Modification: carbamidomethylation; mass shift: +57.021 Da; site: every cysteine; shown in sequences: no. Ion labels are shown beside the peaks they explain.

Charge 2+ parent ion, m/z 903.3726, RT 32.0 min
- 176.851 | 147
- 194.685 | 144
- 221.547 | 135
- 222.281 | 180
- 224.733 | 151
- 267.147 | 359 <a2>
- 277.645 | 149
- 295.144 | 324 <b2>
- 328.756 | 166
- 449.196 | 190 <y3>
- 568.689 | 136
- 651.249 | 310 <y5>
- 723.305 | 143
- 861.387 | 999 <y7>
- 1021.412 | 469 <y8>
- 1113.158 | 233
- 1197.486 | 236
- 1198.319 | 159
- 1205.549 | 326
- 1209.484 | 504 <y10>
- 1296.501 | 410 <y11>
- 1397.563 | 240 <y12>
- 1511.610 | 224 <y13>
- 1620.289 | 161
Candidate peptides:
  FFNTSGMCPLSDNCR (confidence 99%)
Theoretical neutral mass: 1804.7331 Da
Mass error: -1.4 ppm
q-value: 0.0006
Observed mass: 1804.731 Da

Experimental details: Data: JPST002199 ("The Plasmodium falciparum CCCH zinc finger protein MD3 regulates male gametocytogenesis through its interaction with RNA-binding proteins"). Digested with trypsin. MS/MS fragmentation: HCD.